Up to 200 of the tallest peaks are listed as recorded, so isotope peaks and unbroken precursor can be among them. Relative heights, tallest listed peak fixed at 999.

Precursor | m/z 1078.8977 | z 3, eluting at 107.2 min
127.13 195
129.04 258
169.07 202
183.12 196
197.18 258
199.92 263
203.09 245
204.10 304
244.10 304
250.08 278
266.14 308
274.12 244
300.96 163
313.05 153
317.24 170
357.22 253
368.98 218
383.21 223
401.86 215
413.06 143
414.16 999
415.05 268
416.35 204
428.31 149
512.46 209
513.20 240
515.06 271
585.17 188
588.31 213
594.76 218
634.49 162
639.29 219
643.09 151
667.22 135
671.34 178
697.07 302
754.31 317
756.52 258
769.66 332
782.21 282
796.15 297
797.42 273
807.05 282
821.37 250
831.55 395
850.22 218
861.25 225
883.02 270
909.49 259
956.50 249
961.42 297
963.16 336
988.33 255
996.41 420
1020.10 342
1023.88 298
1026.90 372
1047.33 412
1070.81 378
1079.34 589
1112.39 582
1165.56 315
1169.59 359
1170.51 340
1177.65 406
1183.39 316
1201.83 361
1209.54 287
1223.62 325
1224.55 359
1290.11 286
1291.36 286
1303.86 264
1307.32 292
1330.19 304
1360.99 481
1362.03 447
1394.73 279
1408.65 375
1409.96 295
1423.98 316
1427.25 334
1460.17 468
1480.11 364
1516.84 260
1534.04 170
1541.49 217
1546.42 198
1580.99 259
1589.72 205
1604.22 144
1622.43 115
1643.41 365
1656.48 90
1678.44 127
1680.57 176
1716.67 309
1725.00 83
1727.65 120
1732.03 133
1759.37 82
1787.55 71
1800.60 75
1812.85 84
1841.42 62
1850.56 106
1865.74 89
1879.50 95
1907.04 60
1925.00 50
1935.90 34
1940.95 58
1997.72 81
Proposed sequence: MAAQIIGN[Deamidated]MYSLTDQKDLAPYLPSVVPGLK
Assignment confidence: 0.60
Lower-ranked matches: MAAQIIGNMYSLTDQ[Deamidated]KDLAPYLPSVVPGLK - 0.15; another sequence or form - 0.25
These differ only in where the modification sits.
Neutral mass: 3233.671 Da
Matched peaks under the best match: 317.24 (y3 +GLK), 414.16 (y4 +P), 513.20 (y5 +V), 909.49 (y9), 1169.59 (y11 +PY), 1725.00 (y16), 1940.95 (y18 +TD), 1070.81 (y20++ +SL), 1360.99 (y25++), 1516.84 (y28++ +AQI), 203.09 (b2 +MA), 274.12 (b3 +A), 1460.17 (b27++), 129.04 (y1-H2O), 415.05 (y4 isotope)

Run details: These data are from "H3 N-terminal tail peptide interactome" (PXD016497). The sample under study is from Xenopus laevis. For digestion, trypsin was used. Fragmentation was carried out by HCD, with Orbitrap Fusion as the instrument. Fragment m/z values are accurate only to about 0.5.